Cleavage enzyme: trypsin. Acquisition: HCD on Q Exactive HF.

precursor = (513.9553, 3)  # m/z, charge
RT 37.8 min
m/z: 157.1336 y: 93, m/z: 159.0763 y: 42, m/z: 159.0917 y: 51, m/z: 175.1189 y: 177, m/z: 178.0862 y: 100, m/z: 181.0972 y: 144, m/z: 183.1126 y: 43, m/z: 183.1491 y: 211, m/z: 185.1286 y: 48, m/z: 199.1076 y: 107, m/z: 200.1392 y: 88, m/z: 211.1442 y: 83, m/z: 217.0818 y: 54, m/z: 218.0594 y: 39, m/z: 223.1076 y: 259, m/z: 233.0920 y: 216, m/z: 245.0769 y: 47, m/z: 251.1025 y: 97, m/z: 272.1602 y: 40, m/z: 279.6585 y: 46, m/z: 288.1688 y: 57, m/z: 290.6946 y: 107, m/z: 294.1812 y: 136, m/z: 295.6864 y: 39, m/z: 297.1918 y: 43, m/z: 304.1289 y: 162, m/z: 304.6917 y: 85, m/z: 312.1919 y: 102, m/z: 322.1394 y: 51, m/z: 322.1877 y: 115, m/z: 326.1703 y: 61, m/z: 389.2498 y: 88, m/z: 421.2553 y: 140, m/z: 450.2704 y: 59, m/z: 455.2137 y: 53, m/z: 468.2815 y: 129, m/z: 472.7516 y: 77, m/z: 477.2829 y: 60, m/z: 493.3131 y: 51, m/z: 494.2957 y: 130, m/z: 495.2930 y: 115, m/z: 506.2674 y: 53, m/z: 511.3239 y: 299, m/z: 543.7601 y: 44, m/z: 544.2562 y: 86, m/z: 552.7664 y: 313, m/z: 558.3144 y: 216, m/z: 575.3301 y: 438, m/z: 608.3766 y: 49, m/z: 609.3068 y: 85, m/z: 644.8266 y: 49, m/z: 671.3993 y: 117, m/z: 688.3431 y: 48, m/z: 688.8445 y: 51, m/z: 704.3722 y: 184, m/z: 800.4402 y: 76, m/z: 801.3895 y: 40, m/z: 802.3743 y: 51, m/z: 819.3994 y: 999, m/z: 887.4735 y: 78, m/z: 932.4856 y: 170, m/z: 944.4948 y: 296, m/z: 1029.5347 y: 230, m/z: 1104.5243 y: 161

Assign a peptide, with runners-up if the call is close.
AKPTIPLDEWK(hib)R
Confidence in the match: 90%

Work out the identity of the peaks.
* 819.40 = y5
* 575.33 = y3
* 511.32 = b5
* 1029.53 = y7
* 183.15 = internal IP-28
* 704.37 = y4
* 175.12 = y1
* 932.49 = y6
* 181.10 = internal PT-18
* 294.18 = internal PTI-18
* 494.30 = b5-17
* 199.11 = internal PT
* 312.19 = internal PTI
* 389.25 = y2
* 200.14 = b2
* 304.69 = b6^2+
* 211.14 = internal IP
* 326.17 = internal PLD
* 288.17 = y3^2+
* 217.08 = internal DE-28
* 455.21 = internal PLDE
* 506.27 = y7-18^2+
* 493.31 = b5-18
* 802.37 = y5-17
* 159.09 = immonium W
* 608.38 = b6
* 245.08 = internal DE
* 279.66 = y3-17^2+
* 183.11 = b2-17
* 297.19 = b3
* 801.39 = y5-18
* 295.69 = b6-18^2+

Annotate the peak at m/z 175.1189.
m/z 175.1189 represents y1, namely the last residue (R), charge 1+.

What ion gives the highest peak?
It is y5 at m/z 819.3994: the last 5 residues (DEWKR), charge 1+.

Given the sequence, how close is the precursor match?
From the calculated m/z, 513.9558, an error of -1.0 ppm follows.

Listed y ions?
y1, y2, y3, y4, y5, y6 and y7.